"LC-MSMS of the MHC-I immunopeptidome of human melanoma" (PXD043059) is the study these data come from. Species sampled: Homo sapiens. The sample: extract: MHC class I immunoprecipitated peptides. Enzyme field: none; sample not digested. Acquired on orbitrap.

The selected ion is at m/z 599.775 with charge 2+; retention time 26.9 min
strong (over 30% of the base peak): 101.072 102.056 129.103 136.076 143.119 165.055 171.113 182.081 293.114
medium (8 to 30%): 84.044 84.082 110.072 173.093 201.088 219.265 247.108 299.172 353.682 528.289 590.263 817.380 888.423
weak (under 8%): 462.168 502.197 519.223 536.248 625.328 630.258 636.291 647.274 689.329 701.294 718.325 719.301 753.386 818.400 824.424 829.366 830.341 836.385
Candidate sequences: {"AVQKM(+15.99)DQAEY": "very strong"}
Elemental formula: C50H79N13O19S | Share of listed intensity explained: 71% | Bonds covered: 6 of 9 | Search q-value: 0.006 | From protein: ATP-dependent RNA helicase DHX58 (DHX58, Q96C10) | Protein positions: 509-518 | Precursor neutral mass: 1197.535 Da | Stretches of unproven order: A1-V2, K4-D6
Ion assignments:
- immonium E-H2O, 84.044
- immonium K-NH3, 84.082
- immonium Q, 101.072
- immonium E, 102.056
- immonium Y, 136.076
- a2, 143.119
- b2, 171.113
- internal-AE-CO, 173.093
- y1, 182.081
- internal-AE, 201.088
- y2-H2O, 293.114
- b3, 299.172
- internal-M(+15.99)DQA, 462.168
- internal-QKM(+15.99)D, 519.223
- b6-CH4SO, 625.328
- b6, 689.329
- b7-CH4SO, 753.386
- b7, 817.380
- b8-CH4SO, 824.424
- b8, 888.423